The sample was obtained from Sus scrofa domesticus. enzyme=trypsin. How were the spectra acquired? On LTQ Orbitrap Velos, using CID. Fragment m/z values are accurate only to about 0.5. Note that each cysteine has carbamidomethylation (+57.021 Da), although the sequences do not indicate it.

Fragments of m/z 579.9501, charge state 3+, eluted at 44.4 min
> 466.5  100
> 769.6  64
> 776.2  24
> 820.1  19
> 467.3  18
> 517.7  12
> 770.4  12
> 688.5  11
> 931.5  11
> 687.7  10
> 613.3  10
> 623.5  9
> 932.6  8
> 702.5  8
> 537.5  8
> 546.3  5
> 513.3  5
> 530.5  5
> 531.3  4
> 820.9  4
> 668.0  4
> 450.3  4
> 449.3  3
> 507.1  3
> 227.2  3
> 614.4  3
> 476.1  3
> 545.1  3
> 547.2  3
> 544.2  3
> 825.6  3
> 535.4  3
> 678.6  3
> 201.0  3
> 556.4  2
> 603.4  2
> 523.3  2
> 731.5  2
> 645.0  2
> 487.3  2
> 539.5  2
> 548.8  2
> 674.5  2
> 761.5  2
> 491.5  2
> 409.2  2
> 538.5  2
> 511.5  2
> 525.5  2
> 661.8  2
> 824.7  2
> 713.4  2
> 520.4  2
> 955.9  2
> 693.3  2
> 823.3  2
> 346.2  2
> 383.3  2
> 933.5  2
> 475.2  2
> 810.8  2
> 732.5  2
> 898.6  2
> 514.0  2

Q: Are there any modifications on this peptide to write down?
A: No, none to report.

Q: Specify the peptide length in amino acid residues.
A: 15 residues.

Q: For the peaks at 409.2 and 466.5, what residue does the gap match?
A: Delta = 57.3; match: glycine (G) (residue mass 57.0).

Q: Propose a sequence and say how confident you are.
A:
1) VTYENAYGQFVGPHR | 0.99

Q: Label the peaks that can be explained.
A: y3 at 409.2, y4 at 466.5, y11^2+ at 623.5, y12^2+ at 687.7, y13^2+ at 769.6, y14^2+ at 820.1, b2 at 201.0, y4 isotope at 467.3